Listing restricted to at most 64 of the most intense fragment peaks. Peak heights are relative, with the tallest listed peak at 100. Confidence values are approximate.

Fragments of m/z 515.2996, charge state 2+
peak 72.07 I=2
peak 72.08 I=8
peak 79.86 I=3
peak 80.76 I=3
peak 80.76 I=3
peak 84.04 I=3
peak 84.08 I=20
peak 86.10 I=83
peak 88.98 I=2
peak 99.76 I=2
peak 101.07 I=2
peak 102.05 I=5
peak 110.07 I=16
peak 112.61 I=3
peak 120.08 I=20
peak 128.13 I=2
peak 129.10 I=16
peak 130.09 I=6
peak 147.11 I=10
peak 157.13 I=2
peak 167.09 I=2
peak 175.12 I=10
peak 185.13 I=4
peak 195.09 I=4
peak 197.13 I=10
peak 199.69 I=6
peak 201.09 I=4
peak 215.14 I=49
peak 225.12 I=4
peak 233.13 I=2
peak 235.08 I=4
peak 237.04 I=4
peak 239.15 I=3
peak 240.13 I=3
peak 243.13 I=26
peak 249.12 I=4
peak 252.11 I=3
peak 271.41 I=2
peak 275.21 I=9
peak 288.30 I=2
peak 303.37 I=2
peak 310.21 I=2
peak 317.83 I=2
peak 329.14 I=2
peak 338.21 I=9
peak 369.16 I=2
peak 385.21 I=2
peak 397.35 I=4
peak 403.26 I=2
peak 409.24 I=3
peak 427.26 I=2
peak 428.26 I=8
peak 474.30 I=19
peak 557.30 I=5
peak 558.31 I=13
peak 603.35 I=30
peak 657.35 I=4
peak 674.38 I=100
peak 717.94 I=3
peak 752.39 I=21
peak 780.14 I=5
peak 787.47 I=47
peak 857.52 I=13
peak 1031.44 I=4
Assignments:
y1 +K: 147.11
y2 +K: 275.21
y3 +Q: 403.26
y4 +A: 474.30
y5 +E: 603.35
y6 +A: 674.38
y7 +I: 787.47
b2 +EL: 243.13
b4 +IA: 427.26
y1-H2O: 129.10
y1-NH3: 130.09
y6-NH3: 657.35
b2-H2O: 225.12
b3-H2O: 338.21
b4-H2O: 409.24
a1: 102.05
a2: 215.14
int. IA-CO: 157.13
int. IA: 185.13
int. AE: 201.09
int. EAQ: 329.14
int. IAEA: 385.21
immonium E-H2O: 84.04
immonium K-NH3: 84.08
immonium L/I: 86.10
immonium Q: 101.07
Rank 1: ELIAEAQKK
Certainty: 99%
Mods: none; Molecular formula: C45H80N12O15; Share of listed intensity explained: 69%; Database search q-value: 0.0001; Species: Schistosoma mansoni

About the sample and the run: organism=Schistosoma mansoni. Experimental condition: material: esophageal fragment of adult worm; time: adult, 45 days after mouse infection. For digestion, trypsin was used. MS used: Q Exactive HF.